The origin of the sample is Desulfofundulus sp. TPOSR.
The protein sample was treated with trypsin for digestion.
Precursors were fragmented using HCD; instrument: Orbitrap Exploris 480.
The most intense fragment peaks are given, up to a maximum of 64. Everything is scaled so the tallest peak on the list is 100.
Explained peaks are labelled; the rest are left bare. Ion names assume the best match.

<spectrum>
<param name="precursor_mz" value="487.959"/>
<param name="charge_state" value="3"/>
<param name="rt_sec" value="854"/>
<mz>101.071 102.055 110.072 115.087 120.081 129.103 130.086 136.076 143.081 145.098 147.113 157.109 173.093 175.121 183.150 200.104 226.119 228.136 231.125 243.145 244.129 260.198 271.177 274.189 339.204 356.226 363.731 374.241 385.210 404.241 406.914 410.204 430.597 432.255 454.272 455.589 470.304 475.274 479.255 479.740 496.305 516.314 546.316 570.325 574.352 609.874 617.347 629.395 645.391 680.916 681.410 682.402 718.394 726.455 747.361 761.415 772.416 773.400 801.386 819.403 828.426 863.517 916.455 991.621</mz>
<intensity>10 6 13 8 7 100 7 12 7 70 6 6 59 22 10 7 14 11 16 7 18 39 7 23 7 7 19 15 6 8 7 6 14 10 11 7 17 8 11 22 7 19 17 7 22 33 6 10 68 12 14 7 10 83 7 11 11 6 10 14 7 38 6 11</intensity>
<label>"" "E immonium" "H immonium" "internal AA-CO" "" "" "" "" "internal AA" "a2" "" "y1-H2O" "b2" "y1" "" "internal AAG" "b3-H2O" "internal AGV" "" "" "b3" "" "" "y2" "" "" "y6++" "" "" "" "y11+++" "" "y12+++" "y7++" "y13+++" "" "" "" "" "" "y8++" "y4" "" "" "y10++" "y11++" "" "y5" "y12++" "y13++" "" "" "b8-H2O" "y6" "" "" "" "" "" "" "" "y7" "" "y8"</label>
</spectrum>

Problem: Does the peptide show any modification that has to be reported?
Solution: The answer is no.

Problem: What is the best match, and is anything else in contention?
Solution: TAAAGVKHPLLEVR, probability 99%